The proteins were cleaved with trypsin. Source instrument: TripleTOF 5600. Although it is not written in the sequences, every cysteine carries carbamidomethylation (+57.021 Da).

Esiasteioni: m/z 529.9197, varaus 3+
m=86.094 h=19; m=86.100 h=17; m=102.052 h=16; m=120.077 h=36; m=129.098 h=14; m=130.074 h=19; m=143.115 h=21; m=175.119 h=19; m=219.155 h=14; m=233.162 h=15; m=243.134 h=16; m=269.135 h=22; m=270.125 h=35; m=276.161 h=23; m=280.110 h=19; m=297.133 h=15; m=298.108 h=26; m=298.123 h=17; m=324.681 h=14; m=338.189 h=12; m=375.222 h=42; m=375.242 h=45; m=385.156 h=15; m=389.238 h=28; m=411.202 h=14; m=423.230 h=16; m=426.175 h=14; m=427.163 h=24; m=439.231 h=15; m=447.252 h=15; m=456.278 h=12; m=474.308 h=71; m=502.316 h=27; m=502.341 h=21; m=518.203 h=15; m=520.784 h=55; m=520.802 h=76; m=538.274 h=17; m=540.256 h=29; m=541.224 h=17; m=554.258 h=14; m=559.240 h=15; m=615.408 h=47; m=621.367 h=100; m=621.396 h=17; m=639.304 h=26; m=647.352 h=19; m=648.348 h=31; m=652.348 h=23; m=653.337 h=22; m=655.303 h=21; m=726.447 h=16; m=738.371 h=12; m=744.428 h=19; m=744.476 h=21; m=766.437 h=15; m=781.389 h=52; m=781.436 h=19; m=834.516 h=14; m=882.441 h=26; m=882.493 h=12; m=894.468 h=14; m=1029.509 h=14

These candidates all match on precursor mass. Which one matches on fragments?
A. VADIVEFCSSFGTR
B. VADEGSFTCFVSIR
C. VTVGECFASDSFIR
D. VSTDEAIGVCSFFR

B (VADEGSFTCFVSIR). b and y ions matched: 1 for A, 8 for B, 1 for C and 1 for D.

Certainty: 99%
Peak assignments: y(5) = 621.367 | y(4) = 474.308 | y(6) = 781.389 | y(3) = 375.242 | y(7) = 882.441 | immonium L/I = 86.094 | y(1) = 175.119 | b(6)-H2O = 541.224 | b(6) = 559.240 | y(8) = 1029.509